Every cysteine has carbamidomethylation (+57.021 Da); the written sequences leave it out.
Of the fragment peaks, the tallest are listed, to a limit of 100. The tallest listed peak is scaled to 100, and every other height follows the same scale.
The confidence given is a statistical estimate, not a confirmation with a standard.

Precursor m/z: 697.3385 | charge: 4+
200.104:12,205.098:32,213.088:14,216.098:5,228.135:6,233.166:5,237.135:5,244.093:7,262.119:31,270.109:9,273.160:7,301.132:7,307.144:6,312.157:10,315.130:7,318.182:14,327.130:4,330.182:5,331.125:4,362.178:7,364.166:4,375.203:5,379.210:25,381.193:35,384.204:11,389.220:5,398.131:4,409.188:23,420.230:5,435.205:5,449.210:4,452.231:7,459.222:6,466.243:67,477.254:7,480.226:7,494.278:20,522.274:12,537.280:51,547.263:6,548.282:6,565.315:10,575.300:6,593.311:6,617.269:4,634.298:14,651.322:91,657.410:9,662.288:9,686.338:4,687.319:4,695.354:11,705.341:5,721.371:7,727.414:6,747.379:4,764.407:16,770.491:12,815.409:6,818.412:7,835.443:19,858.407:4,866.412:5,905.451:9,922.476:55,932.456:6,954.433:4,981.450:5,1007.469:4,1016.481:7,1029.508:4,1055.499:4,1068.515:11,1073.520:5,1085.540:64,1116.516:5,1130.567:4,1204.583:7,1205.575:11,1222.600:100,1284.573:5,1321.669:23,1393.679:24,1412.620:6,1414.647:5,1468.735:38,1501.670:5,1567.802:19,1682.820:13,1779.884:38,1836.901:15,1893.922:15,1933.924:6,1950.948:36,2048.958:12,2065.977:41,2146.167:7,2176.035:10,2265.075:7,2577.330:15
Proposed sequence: GFGFIAQDGGGPDVFVHYSAINASGFR
Confidence: 0.99
PTMs: none | Molecular formula: C128H180N34O37 | Monoisotopic mass: 2785.3249 Da | Intensity explained: 82% | Bonds covered: 23 of 26
Ions assigned: 200.104 AQ internal, 205.098 b2, 213.088 PD internal, 216.098 ASG internal, 228.135 IN internal, 237.135 VH internal, 244.093 QD internal, 262.119 b3, 270.109 GPD internal, 301.132 HY internal, 312.157 PDV internal, 315.130 AQD internal, 318.182 GFI internal, 327.130 GGPD internal, 379.210 y3, 381.193 a4, 384.204 FVH internal, 389.220 GFIA internal, 409.188 b4, 449.210 y4-NH3, 459.222 PDVF internal, 466.243 y4, 494.278 a5, 522.274 b5, 537.280 y5, 565.315 a6, 575.300 b6-H2O, 593.311 b6, 634.298 y6-NH3, 651.322 y6, 695.354 PDVFVH internal, 721.371 b7, 747.379 y7-NH3, 764.407 y7, 818.412 y8-NH3, 835.443 y8, 905.451 y9-NH3, 922.476 y9, 1007.469 b11, 1068.515 b21 2+, 1085.540 y10, 1205.575 y11-NH3, 1222.600 y11, 1321.669 y12, 1393.679 prec 2+, 1468.735 y13, 1567.802 y14, 1682.820 y15, 1779.884 y16, 1836.901 y17, 1893.922 y18, 1950.948 y19, 2048.958 y20-NH3, 2065.977 y20, 2176.035 y21-H2O, 2265.075 y22

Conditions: This sample is of Streptomyces rimosus subsp. rimosus origin. Sample conditions: material: cells. Proteins were proteolysed with trypsin. Measurements were performed with Q Exactive HF as the instrument. Peaks come from MaxQuant's processed lists, in which most multiply charged fragments are given as 1+.